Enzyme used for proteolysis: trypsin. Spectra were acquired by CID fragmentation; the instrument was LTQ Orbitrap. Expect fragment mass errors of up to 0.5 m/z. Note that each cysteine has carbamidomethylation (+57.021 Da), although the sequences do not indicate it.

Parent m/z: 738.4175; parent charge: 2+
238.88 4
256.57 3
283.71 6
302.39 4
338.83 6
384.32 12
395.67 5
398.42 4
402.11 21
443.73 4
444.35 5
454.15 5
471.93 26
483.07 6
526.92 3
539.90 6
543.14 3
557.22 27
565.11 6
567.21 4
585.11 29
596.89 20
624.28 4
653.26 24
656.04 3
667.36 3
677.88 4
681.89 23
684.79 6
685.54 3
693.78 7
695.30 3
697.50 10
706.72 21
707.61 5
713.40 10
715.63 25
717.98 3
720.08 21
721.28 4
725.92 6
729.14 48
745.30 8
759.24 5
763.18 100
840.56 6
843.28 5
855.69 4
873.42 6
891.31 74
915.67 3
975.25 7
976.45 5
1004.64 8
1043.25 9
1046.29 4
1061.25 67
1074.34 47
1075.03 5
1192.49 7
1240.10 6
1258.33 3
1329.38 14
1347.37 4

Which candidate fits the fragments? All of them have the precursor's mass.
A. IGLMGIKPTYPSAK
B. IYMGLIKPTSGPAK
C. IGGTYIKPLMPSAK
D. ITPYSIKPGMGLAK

A.

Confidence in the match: 0.99
Assignments: 402.11 [y4+] | 565.11 [y5+] | 763.18 [y7+] | 891.31 [y8+] | 1061.25 [y10+] | 1192.49 [y11+] | 596.89 [y11++] | 653.26 [y12++] | 681.89 [y13++] | 471.93 [b5+] | 585.11 [b6+] | 713.40 [b7+] | 1074.34 [b10+] | 1258.33 [b12+] | 1329.38 [b13+] | 745.30 [y7-H2O+] | 873.42 [y8-H2O+] | 1043.25 [y10-H2O+] | 454.15 [b5-H2O+] | 567.21 [b6-H2O+] | 695.30 [b7-H2O+] | 557.22 [a6+] | 729.14 [precursor-H2O++]